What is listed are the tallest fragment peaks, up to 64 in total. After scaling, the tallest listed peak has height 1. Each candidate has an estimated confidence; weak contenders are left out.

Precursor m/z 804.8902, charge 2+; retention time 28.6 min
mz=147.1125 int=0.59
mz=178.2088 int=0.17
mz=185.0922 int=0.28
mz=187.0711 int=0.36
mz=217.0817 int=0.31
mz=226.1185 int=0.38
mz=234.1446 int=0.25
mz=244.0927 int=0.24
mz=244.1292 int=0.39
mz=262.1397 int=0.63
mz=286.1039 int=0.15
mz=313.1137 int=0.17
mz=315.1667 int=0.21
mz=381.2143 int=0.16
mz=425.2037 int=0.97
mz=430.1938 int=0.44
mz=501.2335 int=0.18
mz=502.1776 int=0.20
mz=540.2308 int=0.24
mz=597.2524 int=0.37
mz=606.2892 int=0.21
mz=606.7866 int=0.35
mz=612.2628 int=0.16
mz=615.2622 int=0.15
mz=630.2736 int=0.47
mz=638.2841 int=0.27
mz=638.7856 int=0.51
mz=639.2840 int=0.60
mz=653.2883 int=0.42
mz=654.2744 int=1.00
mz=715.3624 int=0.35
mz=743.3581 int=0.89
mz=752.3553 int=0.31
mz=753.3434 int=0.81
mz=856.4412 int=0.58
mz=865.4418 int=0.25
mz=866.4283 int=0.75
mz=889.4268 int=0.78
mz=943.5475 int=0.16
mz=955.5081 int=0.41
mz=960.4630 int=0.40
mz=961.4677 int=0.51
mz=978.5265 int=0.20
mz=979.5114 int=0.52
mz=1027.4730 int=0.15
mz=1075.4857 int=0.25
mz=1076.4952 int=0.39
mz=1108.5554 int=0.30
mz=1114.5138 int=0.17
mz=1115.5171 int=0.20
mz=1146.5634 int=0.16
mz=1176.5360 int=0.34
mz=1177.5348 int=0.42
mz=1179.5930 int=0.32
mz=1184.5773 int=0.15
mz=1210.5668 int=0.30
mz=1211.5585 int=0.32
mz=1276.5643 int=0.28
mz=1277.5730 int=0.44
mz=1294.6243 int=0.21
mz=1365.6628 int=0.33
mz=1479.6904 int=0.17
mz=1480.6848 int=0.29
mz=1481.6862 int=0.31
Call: KDADAEIIVGGN[Deamidated]YDK
Certainty: 99%
Modifications: deamidation on N12 | Calculated monoisotopic mass: 1607.7679 Da | Error: -1.3 ppm | From protein: L-glutamate gamma-semialdehyde dehydrogenase (Fjoh_1753, A5FJ30) | Protein's organism: Flavobacterium johnsoniae | Observed mass: 1607.766 Da | Order taken from the database: none
Fragment matches:
y1	147.11
internal-DA	187.07
b2-H2O	226.12
b2	244.13
y2	262.14
b3	315.17
y3	425.20
b4	430.19
b5	501.23
y4	540.23
y5	597.25
b6-H2O	612.26
b6	630.27
y6	654.27
a7	715.36
b7	743.36
y7	753.34
b8	856.44
y8	866.43
b9	955.51
y9	979.51
y10	1108.56
y11	1179.59
b12	1184.58
y12	1294.62
y13	1365.66
y14	1480.68
y14 13C	1481.69

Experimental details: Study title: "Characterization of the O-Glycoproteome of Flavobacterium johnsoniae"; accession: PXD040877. Taxonomy: Flavobacterium johnsoniae UW101. Recorded for this sample: strain: UW101; extract: SDS-PAGE gel bands, trypsin digest. Digestion was done with trypsin. These spectra were measured on Orbitrap Fusion Lumos.